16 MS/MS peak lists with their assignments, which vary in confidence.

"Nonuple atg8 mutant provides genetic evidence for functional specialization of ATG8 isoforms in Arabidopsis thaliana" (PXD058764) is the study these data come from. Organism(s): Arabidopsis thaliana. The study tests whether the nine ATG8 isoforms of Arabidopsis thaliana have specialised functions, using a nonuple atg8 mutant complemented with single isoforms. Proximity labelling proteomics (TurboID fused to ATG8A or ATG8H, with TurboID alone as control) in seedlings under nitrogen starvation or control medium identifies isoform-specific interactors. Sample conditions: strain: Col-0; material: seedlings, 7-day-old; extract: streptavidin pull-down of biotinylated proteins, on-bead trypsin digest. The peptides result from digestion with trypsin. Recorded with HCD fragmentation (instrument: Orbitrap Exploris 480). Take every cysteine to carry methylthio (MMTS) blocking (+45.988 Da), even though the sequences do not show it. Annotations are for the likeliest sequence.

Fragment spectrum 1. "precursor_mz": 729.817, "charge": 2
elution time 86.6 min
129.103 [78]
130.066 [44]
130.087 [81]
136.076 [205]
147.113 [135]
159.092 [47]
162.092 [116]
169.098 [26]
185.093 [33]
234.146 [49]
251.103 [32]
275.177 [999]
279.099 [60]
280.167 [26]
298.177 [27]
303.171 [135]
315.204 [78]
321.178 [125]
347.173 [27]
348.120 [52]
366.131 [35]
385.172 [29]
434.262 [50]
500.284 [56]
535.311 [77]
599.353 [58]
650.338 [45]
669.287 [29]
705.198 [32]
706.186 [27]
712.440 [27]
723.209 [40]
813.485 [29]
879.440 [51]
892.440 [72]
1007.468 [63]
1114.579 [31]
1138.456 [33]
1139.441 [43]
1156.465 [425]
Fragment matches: 147.11 y_1, 234.15 y_2, 321.18 y_3, 434.26 y_4, 535.31 y_5, 650.34 y_6, 892.44 y_8, 1007.47 y_9, 1156.47 y_10, 303.17 b_2, 1138.46 b_9, 129.10 y_1-H2O, 130.09 y_1-NH3, 1139.44 y_10-NH3, 162.09 a_1, 275.18 a_2, 136.08 imm. Y
Matches:
- [Delta:H(2)C(2)]-YICDNQDTISSK	moderate

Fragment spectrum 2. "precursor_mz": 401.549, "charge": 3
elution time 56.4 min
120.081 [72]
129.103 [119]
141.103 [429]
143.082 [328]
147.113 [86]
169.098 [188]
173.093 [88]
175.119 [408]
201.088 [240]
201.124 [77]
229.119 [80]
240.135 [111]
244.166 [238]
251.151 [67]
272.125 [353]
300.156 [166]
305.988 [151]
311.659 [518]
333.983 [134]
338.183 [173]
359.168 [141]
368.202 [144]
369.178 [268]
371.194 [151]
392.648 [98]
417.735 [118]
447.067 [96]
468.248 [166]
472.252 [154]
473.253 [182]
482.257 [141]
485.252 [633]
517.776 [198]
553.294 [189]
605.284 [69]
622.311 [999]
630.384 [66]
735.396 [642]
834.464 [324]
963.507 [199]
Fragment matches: 175.12 y_1, 338.18 y_2, 485.25 y_3, 622.31 y_4, 311.66 y_4(2+), 735.40 y_5, 368.20 y_5(2+), 834.46 y_6, 417.74 y_6(2+), 963.51 y_7, 482.26 y_7(2+), 517.78 y_8(2+), 553.29 y_9(2+), 169.10 b_2, 240.14 b_3, 369.18 b_4, 468.25 b_5, 605.28 y_4-NH3, 473.25 y_7-H2O(2+), 141.10 a_2, 143.08 int AA, 173.09 int AE-CO, 201.09 int AE, 201.12 int EV-CO, 229.12 int EV, 251.15 int IH, 272.13 int AAE, 300.16 int AEV, 371.19 int AAEV, 120.08 imm. F
Matches:
- PAAEVIHFYR	very strong

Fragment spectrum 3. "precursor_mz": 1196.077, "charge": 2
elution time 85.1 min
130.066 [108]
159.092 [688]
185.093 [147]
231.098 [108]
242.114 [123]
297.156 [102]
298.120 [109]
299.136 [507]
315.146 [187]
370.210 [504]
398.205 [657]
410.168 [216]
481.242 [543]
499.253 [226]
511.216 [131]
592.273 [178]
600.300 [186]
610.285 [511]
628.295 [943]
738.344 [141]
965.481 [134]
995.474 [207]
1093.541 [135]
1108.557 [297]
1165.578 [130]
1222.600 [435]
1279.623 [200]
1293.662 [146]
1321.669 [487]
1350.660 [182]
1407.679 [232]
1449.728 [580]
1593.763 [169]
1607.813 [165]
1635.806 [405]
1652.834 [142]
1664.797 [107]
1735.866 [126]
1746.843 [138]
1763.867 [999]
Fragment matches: 610.29 y_6, 995.47 b_12, 1108.56 b_13, 592.27 y_6-H2O, 1763.87 b_20-H2O
Matches:
- AVGGGGSGFFASLASSISN[Deamidated]LGSAM[Oxidation]TK	weak
- QGLSNQVAIYQAQLMECHRR	very weak

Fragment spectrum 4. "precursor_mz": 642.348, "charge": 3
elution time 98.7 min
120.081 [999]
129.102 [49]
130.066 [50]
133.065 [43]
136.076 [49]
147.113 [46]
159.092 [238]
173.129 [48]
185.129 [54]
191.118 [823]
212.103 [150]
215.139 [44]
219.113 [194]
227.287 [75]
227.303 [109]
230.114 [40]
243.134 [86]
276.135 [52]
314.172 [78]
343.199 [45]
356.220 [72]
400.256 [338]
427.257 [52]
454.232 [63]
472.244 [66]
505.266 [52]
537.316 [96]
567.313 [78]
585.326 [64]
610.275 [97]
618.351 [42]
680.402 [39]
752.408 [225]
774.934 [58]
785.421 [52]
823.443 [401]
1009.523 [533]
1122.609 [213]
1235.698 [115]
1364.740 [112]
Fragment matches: 147.11 y_1, 400.26 y_4, 537.32 y_5, 752.41 y_7, 823.44 y_8, 1009.52 y_9, 505.27 y_9(2+), 1122.61 y_10, 1235.70 y_11, 618.35 y_11(2+), 1364.74 y_12, 774.93 y_14(2+), 219.11 b_2, 276.14 b_3, 129.10 y_1-H2O, 785.42 b_8-H2O, 191.12 a_2, 185.13 int AL, 212.10 int GTA-H2O, 215.14 int LE-CO, 230.11 int GTA, 243.13 int LE, 314.17 int ALE, 343.20 int GTAL, 356.22 int LEL, 427.26 int ALEL, 120.08 imm. F, 159.09 imm. W
Matches:
- AFGTALELLWASQHPGVK	very strong

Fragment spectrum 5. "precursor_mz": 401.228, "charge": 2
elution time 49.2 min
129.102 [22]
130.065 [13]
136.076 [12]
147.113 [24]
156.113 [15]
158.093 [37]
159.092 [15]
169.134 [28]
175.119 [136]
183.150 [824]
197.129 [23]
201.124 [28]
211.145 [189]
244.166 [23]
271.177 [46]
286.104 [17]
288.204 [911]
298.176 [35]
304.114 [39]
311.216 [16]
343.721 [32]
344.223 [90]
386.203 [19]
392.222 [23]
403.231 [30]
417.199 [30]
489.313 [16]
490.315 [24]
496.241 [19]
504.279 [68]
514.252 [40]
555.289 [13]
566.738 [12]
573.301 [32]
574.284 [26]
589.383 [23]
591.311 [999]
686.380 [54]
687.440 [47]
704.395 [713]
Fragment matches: 175.12 y_1, 288.20 y_2, 403.23 y_3, 504.28 y_4, 591.31 y_5, 704.40 y_6, 211.15 b_2, 298.18 b_3, 514.25 b_5, 158.09 y_1-NH3, 271.18 y_2-NH3, 386.20 y_3-NH3, 573.30 y_5-H2O, 574.28 y_5-NH3, 686.38 y_6-H2O, 496.24 b_5-H2O, 183.15 a_2, 392.22 precursor-H2O(2+), 201.12 int LS, 286.10 int STD-H2O, 304.11 int STD, 417.20 int LSTD
Matches:
- PLSTDLR	very strong

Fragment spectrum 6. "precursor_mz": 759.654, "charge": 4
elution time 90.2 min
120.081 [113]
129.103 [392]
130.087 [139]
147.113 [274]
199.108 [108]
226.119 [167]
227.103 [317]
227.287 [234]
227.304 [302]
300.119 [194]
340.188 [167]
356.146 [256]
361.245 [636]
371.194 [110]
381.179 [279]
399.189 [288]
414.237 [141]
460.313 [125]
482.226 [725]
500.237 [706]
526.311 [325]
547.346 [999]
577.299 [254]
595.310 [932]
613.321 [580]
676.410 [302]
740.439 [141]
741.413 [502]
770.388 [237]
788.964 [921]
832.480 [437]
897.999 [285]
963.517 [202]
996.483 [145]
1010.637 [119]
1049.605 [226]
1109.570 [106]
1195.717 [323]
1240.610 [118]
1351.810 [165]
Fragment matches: 147.11 y_1, 1010.64 y_9, 1195.72 y_11, 1351.81 y_13, 676.41 y_13(2+), 740.44 y_14(2+), 788.96 y_15(2+), 526.31 y_15(3+), 832.48 y_16(2+), 898.00 y_17(2+), 963.52 y_18(2+), 414.24 b_4, 770.39 b_8, 996.48 b_10, 1109.57 b_11, 1240.61 b_12, 129.10 y_1-H2O, 130.09 y_1-NH3, 199.11 b_4-NH3(2+), 226.12 int GAP, 340.19 int PEL
Matches:
- GDKLPMGAPELMMSPQGVGQGVLRPELVK selected as M+1	strong

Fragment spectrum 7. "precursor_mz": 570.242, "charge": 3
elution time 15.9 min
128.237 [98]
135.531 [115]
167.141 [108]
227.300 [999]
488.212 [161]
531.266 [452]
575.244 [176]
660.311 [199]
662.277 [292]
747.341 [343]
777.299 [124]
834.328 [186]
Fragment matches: 531.27 y_4, 660.31 y_5, 747.34 y_6, 488.21 b_4, 575.24 b_5, 662.28 b_6, 777.30 b_7, 834.33 b_8
Matches:
- SRDESSN[Deamidated]GQSEQNNR	strong

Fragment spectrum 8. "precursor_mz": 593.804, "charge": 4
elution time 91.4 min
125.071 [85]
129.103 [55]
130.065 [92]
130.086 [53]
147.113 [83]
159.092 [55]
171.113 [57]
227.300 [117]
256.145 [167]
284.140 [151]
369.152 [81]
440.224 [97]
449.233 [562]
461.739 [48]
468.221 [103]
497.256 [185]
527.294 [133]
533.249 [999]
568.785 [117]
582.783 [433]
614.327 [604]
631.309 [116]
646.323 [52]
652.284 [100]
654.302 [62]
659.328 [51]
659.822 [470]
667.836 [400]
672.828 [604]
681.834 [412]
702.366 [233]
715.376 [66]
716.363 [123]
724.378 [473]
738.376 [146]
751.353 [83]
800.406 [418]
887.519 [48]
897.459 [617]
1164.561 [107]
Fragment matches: 147.11 y_1, 527.29 y_5, 614.33 y_6, 800.41 y_7, 897.46 y_8, 449.23 y_8(2+), 171.11 b_2, 1164.56 b_12, 129.10 y_1-H2O, 130.09 y_1-NH3, 440.22 y_8-H2O(2+), 369.15 int SGSH, 652.28 int PWSGSH, 159.09 imm. W
Matches:
- IGSSLIAQAADVPTLPWSGSHVK with a calcium ion in place of two protons (+37.947 Da) (unlocalised)	weak

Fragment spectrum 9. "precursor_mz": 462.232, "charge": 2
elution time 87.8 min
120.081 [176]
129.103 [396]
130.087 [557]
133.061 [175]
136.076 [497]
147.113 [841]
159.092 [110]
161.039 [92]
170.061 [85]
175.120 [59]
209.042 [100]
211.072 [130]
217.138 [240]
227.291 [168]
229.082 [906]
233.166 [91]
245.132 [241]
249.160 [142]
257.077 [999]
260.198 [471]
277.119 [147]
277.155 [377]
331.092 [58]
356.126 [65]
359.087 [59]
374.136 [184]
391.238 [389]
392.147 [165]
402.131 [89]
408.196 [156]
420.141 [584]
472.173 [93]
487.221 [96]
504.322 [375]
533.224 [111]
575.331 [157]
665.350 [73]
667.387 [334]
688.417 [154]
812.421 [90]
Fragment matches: 147.11 y_1, 260.20 y_2, 391.24 y_3, 504.32 y_4, 667.39 y_5, 257.08 b_2, 420.14 b_3, 533.22 b_4, 129.10 y_1-H2O, 130.09 y_1-NH3, 402.13 b_3-H2O, 229.08 a_2, 392.15 a_3, 217.14 int LM-CO, 245.13 int LM, 249.16 int YL-CO, 277.16 int YL, 408.20 int YLM, 136.08 imm. Y
Matches:
- [Delta:H(2)C(2)]-DDYLMIK	strong

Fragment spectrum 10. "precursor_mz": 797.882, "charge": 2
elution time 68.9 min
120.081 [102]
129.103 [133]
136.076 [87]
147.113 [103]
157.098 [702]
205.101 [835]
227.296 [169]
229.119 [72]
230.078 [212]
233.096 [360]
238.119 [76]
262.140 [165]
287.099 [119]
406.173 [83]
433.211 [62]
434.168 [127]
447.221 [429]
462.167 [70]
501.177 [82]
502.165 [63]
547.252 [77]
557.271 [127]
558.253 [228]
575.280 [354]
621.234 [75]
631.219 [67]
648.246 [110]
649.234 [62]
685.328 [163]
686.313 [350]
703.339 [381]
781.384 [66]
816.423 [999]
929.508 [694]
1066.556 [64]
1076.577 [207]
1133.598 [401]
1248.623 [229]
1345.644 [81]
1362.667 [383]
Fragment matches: 147.11 y_1, 262.14 y_2, 447.22 y_4, 575.28 y_5, 703.34 y_6, 816.42 y_7, 929.51 y_8, 1076.58 y_9, 1133.60 y_10, 1248.62 y_11, 1362.67 y_12, 233.10 b_2, 462.17 b_4, 129.10 y_1-H2O, 557.27 y_5-H2O, 558.25 y_5-NH3, 685.33 y_6-H2O, 686.31 y_6-NH3, 1345.64 y_12-NH3, 501.18 b_5-H2O, 502.17 b_5-NH3, 648.25 b_6-H2O, 649.23 b_6-NH3, 205.10 a_2, 434.17 a_4, 230.08 int ND, 287.10 int NDG, 433.21 int DGFI, 120.08 imm. F
Matches:
- TMNDGFILQQGQDK	very strong

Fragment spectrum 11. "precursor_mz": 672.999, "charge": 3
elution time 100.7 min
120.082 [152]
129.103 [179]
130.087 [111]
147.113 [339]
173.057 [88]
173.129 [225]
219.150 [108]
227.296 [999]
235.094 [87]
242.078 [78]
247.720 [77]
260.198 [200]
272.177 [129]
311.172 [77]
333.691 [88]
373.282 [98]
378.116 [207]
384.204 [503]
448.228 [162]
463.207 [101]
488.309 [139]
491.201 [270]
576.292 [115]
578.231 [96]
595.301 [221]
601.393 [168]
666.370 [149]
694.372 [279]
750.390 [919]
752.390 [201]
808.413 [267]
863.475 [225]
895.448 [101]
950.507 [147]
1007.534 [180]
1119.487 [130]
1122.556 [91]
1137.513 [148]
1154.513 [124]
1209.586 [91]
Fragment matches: 147.11 y_1, 260.20 y_2, 373.28 y_3, 488.31 y_4, 601.39 y_5, 750.39 y_6, 863.48 y_7, 950.51 y_8, 1007.53 y_9, 1122.56 y_10, 1209.59 y_11, 384.20 b_3, 595.30 b_5, 694.37 b_6, 808.41 b_7, 895.45 b_8, 448.23 b_8(2+), 129.10 y_1-H2O, 130.09 y_1-NH3, 219.15 a_2, 666.37 a_6, 173.06 int N[Deamidated]G, 311.17 int PNV, 378.12 int CLD, 463.21 int SICL, 491.20 int ICLD, 120.08 imm. F
Matches:
- VFHPNVNSN[Deamidated]GSICLDILK	very strong

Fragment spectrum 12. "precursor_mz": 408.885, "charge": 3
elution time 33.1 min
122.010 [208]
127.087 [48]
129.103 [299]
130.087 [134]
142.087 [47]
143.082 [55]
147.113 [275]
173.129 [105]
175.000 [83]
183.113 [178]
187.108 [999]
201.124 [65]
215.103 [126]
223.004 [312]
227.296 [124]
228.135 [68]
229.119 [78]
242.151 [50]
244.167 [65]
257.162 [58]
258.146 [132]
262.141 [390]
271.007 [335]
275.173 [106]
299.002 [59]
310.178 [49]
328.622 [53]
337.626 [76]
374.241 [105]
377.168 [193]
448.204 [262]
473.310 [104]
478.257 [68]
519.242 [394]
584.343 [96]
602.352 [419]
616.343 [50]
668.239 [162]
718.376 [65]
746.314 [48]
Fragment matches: none
Matches: unassigned

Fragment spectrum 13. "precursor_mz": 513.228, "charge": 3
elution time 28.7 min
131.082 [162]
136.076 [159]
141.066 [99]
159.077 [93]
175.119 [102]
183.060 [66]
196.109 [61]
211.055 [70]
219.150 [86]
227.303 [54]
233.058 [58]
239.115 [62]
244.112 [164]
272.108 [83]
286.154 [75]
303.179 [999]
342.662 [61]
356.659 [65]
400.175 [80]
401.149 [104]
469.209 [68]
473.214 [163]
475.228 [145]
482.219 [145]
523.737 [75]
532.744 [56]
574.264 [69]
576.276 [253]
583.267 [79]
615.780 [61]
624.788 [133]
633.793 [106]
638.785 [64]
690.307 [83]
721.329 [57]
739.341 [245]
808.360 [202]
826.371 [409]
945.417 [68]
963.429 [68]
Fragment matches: none
Matches: no reliable match

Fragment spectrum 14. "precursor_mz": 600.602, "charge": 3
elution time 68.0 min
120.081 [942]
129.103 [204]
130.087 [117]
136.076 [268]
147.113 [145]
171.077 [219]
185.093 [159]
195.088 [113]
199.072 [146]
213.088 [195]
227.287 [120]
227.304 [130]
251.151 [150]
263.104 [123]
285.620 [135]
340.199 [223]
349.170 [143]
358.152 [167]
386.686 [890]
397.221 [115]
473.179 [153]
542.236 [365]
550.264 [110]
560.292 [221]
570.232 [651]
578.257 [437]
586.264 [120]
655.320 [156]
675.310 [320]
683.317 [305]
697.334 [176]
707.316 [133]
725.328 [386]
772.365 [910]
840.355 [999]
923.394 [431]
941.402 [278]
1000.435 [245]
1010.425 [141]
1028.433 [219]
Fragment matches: 340.20 y_3, 397.22 y_4, 675.31 y_6, 772.37 y_7, 386.69 y_7(2+), 578.26 b_4, 725.33 b_5, 840.36 b_6, 941.40 b_7, 1028.43 b_8, 707.32 b_5-H2O, 923.39 b_7-H2O, 1010.43 b_8-H2O, 550.26 a_4, 697.33 a_5, 1000.44 a_8, 185.09 int SP, 195.09 int GH, 213.09 int PD, 251.15 int HL, 263.10 int FD, 358.15 int YGH, 473.18 int DYGH, 570.23 int PDYGH, 683.32 int PDYGHL, 120.08 imm. F, 136.08 imm. Y
Matches:
- EREYFDTSPDYGHLA	very strong

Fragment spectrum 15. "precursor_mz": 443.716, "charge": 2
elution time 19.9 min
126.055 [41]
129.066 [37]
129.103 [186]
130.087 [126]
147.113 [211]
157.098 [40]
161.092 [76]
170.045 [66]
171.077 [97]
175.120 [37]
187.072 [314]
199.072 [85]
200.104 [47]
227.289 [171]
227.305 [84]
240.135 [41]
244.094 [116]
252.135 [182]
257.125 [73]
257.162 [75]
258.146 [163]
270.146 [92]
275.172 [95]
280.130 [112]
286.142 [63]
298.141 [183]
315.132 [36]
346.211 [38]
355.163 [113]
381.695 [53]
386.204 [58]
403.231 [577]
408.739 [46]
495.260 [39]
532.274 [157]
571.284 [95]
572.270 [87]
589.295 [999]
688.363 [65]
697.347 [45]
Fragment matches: 147.11 y_1, 275.17 y_2, 346.21 y_3, 403.23 y_4, 532.27 y_5, 589.30 y_6, 688.36 y_7, 199.07 b_2, 298.14 b_3, 355.16 b_4, 129.10 y_1-H2O, 130.09 y_1-NH3, 257.16 y_2-H2O, 258.15 y_2-NH3, 386.20 y_4-NH3, 571.28 y_6-H2O, 572.27 y_6-NH3, 280.13 b_3-H2O, 171.08 a_2, 270.15 a_3, 129.07 int GA, 157.10 int VG, 187.07 int GE, 200.10 int AQ, 244.09 int GEG, 257.13 int GAQ, 286.14 int VGE, 315.13 int GEGA
Matches:
- [Glu->pyro-Glu]-ESVGEGAQK	moderate

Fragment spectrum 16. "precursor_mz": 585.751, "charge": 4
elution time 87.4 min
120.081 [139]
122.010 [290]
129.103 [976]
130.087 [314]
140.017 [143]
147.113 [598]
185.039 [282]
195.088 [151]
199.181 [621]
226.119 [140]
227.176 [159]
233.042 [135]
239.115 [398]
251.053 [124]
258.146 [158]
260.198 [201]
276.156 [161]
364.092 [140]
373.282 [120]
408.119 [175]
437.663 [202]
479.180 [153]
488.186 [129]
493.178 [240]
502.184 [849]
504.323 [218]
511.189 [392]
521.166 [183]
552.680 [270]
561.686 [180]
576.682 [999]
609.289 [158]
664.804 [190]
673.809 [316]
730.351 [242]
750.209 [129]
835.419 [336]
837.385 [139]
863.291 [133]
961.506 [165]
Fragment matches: 147.11 y_1, 276.16 y_2, 837.39 y_7, 609.29 y_10(2+), 673.81 y_11(2+), 730.35 y_12(2+), 835.42 y_14(2+), 129.10 y_1-H2O, 130.09 y_1-NH3, 258.15 y_2-H2O, 664.80 y_11-H2O(2+), 750.21 b_6-H2O, 863.29 b_7-H2O, 251.05 a_2
Matches:
- ECCDKPLLEK[Formyl]SHCIAEVEK	very weak
- ECCDKPLLEKS[Formyl]HCIAEVEK	very weak
Localization is not certain.